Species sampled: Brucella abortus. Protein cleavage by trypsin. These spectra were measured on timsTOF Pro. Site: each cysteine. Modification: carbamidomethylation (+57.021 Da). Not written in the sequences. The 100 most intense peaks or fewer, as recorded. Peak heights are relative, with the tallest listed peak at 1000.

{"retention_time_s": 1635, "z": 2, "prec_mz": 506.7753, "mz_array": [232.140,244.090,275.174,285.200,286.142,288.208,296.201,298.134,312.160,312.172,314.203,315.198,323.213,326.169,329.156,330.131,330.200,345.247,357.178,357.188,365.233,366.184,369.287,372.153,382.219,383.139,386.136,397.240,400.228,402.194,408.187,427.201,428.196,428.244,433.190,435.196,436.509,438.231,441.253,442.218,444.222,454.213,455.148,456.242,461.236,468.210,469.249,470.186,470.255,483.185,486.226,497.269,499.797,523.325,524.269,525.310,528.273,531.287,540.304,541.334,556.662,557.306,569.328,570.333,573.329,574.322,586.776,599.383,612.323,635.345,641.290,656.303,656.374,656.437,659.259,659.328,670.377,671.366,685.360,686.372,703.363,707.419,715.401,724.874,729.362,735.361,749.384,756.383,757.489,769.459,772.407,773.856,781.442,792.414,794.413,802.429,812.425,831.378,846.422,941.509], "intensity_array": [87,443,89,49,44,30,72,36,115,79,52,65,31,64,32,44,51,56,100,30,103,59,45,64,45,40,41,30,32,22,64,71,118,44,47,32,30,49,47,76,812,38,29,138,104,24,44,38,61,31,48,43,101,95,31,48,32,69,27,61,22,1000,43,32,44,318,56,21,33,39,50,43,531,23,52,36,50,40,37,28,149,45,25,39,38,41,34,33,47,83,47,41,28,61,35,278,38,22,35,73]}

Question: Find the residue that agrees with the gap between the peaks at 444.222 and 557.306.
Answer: A residue mass of 113.084, that of leucine or isoleucine (L/I), matches the observed gap of 113.084.

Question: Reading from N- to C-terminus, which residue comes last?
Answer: Arginine, written R.

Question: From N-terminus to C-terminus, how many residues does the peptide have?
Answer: The peptide is 10 residues long.

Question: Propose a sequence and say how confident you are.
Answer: AGDLVLPDGR (99%)

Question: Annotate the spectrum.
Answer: 232.140: y2; 444.222: y4; 557.306: y5; 656.374: y6; 769.459: y7; 941.509: y9; 244.090: b3; 357.178: b4; 456.242: b5; 569.328: b6; 329.156: y3-H2O; 438.231: b5-H2O; 541.334: a6; 286.142: int(GDL); 326.169: int(LPD); 570.333: b6 13C

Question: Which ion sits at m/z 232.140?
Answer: At m/z 232.140 the ion is y2, which denotes the last 2 residues (GR), charge 1+.